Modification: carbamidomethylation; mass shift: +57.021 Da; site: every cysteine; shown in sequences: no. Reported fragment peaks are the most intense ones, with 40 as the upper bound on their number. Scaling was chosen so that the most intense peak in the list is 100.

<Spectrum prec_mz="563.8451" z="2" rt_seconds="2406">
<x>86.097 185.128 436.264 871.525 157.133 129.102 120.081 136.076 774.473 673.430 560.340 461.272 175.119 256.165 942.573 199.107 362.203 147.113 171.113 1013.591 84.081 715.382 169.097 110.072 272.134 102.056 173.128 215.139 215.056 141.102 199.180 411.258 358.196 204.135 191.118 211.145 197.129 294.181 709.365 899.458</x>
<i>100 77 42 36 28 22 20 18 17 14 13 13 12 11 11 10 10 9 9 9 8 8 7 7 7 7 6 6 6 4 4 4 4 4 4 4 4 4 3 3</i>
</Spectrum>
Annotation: 147.11 is y1; 204.14 is y2; 362.20 is y4; 461.27 is y5; 560.34 is y6; 673.43 is y7; 774.47 is y8; 871.53 is y9; 436.26 is y9++; 1013.59 is y11; 185.13 is b2; 256.17 is b3; 129.10 is y1-H2O; 157.13 is a2; 141.10 is int(AP-CO); 169.10 is int(AP); 171.11 is int(VA); 197.13 is int(TL-H2O); 199.11 is int(PT); 215.14 is int(TL); 411.26 is int(PTLV); 84.08 is imm K-NH3; 86.10 is imm L/I
Shortlist:
- IAAPTLVVASGK (99%)
Modifications: none
Formula: C51H91N13O15
Calculated mass: 1125.6758 Da
Intensity explained: 78%
Stretches of unproven order: A9-S10

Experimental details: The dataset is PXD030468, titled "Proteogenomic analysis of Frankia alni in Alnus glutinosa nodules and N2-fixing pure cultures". Taxonomy: Frankia alni. Experimental condition: strain: ACN14a. Proteins were cut into peptides with trypsin. Spectra from Q Exactive HF.